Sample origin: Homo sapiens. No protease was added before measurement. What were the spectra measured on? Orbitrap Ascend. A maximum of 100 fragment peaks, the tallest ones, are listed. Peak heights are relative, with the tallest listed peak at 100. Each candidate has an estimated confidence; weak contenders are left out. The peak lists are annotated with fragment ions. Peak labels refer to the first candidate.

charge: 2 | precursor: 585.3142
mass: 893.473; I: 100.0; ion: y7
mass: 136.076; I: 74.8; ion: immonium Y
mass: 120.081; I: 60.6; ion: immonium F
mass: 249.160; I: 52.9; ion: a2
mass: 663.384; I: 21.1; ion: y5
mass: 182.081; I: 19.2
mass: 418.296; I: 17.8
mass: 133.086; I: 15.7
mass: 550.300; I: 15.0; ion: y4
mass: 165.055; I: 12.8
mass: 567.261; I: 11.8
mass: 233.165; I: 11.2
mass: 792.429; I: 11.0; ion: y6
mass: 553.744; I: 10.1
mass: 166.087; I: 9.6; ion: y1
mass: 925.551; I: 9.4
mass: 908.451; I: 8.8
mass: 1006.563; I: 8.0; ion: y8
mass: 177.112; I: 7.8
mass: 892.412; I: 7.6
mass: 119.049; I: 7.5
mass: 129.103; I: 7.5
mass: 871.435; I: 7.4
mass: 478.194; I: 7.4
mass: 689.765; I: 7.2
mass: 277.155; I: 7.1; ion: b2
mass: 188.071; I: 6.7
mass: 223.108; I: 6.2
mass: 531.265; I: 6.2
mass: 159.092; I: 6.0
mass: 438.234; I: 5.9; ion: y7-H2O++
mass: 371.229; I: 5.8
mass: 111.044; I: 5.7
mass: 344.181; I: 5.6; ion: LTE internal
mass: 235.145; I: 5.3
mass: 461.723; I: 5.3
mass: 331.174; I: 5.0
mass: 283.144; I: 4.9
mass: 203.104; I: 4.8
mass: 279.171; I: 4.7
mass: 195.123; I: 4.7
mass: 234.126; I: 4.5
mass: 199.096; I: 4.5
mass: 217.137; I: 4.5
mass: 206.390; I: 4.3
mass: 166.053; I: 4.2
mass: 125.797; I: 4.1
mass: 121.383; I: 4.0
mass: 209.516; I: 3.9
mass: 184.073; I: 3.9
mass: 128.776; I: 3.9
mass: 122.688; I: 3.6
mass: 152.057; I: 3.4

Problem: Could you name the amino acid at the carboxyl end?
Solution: The residue is phenylalanine (F).

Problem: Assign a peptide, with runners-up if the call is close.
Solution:
#1 YLTELIDRF (99%)

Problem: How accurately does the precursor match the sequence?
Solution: Theory gives m/z 585.3137; the error is then +0.9 ppm.

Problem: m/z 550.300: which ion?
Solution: The m/z 550.300 peak is y4, meaning the last 4 residues (IDRF), charge 1+.

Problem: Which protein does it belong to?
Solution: Serine/threonine-protein kinase 26 (STK26, Q9P289), residues 283 to 291.